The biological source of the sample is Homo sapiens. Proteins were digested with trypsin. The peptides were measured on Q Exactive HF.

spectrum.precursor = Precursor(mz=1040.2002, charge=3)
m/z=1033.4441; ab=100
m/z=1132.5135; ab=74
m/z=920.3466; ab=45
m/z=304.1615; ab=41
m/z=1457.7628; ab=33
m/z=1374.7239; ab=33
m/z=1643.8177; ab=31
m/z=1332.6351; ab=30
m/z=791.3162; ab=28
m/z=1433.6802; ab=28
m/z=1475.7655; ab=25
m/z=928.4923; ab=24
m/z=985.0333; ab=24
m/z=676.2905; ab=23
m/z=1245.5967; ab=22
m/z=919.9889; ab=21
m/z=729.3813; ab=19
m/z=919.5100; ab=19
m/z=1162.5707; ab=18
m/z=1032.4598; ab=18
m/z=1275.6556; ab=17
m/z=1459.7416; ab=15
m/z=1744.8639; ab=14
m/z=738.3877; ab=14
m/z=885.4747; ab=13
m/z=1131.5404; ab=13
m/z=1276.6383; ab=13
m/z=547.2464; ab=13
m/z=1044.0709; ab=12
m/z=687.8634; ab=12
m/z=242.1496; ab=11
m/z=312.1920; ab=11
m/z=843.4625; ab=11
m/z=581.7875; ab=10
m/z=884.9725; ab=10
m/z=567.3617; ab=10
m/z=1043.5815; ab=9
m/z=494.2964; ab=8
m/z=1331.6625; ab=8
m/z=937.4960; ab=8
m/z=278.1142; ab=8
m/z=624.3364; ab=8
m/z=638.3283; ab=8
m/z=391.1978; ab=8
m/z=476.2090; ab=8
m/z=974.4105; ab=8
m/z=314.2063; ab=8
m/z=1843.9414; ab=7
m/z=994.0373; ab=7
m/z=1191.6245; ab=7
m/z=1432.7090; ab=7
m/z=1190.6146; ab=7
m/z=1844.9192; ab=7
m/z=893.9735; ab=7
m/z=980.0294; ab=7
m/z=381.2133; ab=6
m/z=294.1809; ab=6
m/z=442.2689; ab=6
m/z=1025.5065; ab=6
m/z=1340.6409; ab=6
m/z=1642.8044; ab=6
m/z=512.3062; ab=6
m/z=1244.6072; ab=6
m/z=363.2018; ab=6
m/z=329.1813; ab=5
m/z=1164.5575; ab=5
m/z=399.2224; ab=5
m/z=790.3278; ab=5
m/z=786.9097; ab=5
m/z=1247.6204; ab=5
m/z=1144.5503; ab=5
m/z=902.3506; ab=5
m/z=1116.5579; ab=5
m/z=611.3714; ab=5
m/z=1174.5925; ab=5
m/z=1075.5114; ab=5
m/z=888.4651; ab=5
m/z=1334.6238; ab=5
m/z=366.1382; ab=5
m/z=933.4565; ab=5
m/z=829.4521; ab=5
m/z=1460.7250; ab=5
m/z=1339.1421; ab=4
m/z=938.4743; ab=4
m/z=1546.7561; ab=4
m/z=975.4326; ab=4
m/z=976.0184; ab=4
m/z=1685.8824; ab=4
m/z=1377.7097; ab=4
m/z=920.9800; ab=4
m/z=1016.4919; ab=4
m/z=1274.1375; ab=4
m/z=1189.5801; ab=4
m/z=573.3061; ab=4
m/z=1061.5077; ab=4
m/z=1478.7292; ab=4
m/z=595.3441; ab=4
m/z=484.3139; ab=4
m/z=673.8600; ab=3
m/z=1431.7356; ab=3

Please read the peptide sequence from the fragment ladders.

The neutral mass is 3117.579 Da for the 3+ precursor at m/z 1040.2002.

Stepping through the y ions from the C-terminus, beginning from water plus a proton (19.018):
y2 304.1615: +285.1437 = a gap (could be E + R, or V + W, in either order)
y4 476.2090: +172.0475 = a gap (could be D + G, in either order)
y5 547.2464: +71.0374 = A
y6 676.2905: +129.0441 = E
y7 791.3162: +115.0257 = a mass that would fit D
y8 920.3466: +129.0304 = E
y9 1033.4441: +113.0975 = L/I
y10 1132.5135: +99.0694 = V
y11 1245.5967: +113.0832 = L/I
y12 1332.6351: +87.0384 = S
y13 1433.6802: +101.0451 = T
y14 1546.7561: +113.0759 = L/I
y15 1643.8177: +97.0616 = P
y16 1744.8639: +101.0462 = T
y17 1843.9414: +99.0775 = V
MH+ exceeds the last y ion by 1274.64, corresponding to a gap (residues unknown)

b-ion ladder, read starting at the N-terminus, from a single proton (1.007):
b? 314.2063: +313.1990 = a gap (residues unknown)
b? 442.2689: +128.0626 = Q
b? 573.3061: +131.0372 = M
b? 1025.5065: +452.2004 = a gap (residues unknown)
b? 1162.5707: +137.0642 = H
b? 1275.6556: +113.0849 = L/I
b? 1374.7239: +99.0683 = V
b? 1475.7655: +101.0416 = T
b? 1685.8824: +210.1169 = a gap (could be L/I + P, in either order)

Combined: [313.1990 Da]QM[452.2004 Da]HLVTPLTSLVLE[115.0257 Da]EA[172.0475 Da][285.1437 Da]. These steps give only the mass of each gap. Leu and Ile weigh the same, so both are written L.

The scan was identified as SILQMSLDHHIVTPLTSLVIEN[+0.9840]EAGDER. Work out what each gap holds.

- SIL: calculated 313.200, observed 313.1990
- SLDH: calculated 452.202, observed 452.2004
- N[+0.9840]: calculated 115.027, observed 115.0257
- GD: calculated 172.048, observed 172.0475
- ER: calculated 285.144, observed 285.1437
Calculated mass 3117.565 Da; observed 3117.579 Da.

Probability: 99%
Fragment assignments: 242.15: int LQ, 294.18: int TPL-H2O, 304.16: y2, 312.19: int TPL, 314.21: b3, 399.22: int PLTS, 442.27: b4, 476.21: y4, 512.31: int PLTSL, 547.25: y5, 573.31: b5, 581.79: b10++, 638.33: b11++, 676.29: y6, 687.86: b12++, 729.38: b13-H2O++, 738.39: b13++, 786.91: b14++, 791.32: y7, 843.46: b15++, 884.97: b16-H2O++, 885.47: b16-NH3++, 893.97: b16++, 902.35: y8-H2O, 920.35: y8, 928.49: b17-H2O++, 937.50: b17++, 985.03: b18-H2O++, 994.04: b18++, 1025.51: b9, 1033.44: y9, 1043.58: b19++, 1132.51: y10, 1144.55: b10-H2O, 1162.57: b10, 1245.60: y11, 1275.66: b11, 1332.64: y12, 1339.14: y24++, 1374.72: b12, 1433.68: y13, 1457.76: b13-H2O, 1459.74: y26++, 1475.77: b13, 1546.76: y14, 1643.82: y15, 1685.88: b15, 1744.86: y16, 1843.94: y17